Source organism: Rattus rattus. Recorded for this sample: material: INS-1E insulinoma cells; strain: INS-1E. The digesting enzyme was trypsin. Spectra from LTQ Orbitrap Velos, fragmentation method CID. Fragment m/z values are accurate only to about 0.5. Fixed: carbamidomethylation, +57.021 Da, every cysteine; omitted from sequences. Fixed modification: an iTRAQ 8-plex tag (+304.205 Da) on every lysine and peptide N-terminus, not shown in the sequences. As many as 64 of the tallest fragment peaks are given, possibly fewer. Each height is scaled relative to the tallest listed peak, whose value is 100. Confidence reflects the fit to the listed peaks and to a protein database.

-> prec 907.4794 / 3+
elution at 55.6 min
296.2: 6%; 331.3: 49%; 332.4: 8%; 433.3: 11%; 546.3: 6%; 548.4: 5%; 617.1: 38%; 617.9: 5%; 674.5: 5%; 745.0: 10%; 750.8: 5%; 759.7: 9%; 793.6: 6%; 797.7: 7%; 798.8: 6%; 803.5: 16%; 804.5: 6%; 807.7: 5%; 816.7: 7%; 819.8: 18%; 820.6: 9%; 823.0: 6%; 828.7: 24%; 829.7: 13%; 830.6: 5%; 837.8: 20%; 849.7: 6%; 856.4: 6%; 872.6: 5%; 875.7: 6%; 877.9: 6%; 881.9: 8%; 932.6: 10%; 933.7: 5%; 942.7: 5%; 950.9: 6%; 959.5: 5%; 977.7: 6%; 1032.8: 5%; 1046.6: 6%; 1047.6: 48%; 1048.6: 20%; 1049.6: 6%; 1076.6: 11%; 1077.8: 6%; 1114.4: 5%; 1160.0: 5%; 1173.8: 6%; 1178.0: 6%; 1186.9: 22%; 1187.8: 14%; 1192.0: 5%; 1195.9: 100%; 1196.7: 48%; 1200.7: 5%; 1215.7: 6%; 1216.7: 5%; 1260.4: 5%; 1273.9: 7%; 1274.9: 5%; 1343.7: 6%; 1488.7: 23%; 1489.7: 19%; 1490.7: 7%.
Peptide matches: {"QLQEEDRGIDRVAIYSPDGVR": "99%"}
Modified residues: only the fixed ones | Matched intensity: 61% | From protein: Calcium uniporter protein (Mcu, A6K3V1) | Location: 113-133 | Precursor neutral mass: 2719.416 Da | Residues the ladder does not order: Q3-E4, G8-D10, A13-D18, G19-V20
Ions assigned:
296.2: 6% "n/a"; 331.3: 49% "y3"; 332.4: 8% "n/a"; 433.3: 11% "b1"; 546.3: 6% "b2"; 548.4: 5% "n/a"; 617.1: 38% "y11(2+)"; 617.9: 5% "n/a"; 674.5: 5% "n/a"; 745.0: 10% "b10(2+)"; 750.8: 5% "n/a"; 759.7: 9% "y14(2+)"; 793.6: 6% "n/a"; 797.7: 7% "n/a"; 798.8: 6% "n/a"; 803.5: 16% "b4"; 804.5: 6% "b4 13C"; 807.7: 5% "n/a"; 816.7: 7% "n/a"; 819.8: 18% "n/a"; 820.6: 9% "n/a"; 823.0: 6% "b11(2+)"; 828.7: 24% "y15-H2O(2+)"; 829.7: 13% "n/a"; 830.6: 5% "n/a"; 837.8: 20% "y15(2+)"; 849.7: 6% "n/a"; 856.4: 6% "n/a"; 872.6: 5% "b12(2+)"; 875.7: 6% "n/a"; 877.9: 6% "n/a"; 881.9: 8% "n/a"; 932.6: 10% "b5"; 933.7: 5% "b5 13C"; 942.7: 5% "n/a"; 950.9: 6% "n/a"; 959.5: 5% "n/a"; 977.7: 6% "y9"; 1032.8: 5% "n/a"; 1046.6: 6% "n/a"; 1047.6: 48% "b6"; 1048.6: 20% "b6 13C"; 1049.6: 6% "n/a"; 1076.6: 11% "y10"; 1077.8: 6% "y10 13C"; 1114.4: 5% "n/a"; 1160.0: 5% "n/a"; 1173.8: 6% "n/a"; 1178.0: 6% "n/a"; 1186.9: 22% "b18-H2O(2+)"; 1187.8: 14% "n/a"; 1192.0: 5% "n/a"; 1195.9: 100% "b18(2+)"; 1196.7: 48% "n/a"; 1200.7: 5% "n/a"; 1215.7: 6% "n/a"; 1216.7: 5% "n/a"; 1260.4: 5% "n/a"; 1273.9: 7% "b20(2+)"; 1274.9: 5% "n/a"; 1343.7: 6% "n/a"; 1488.7: 23% "b10"; 1489.7: 19% "b10 13C"; 1490.7: 7% "n/a".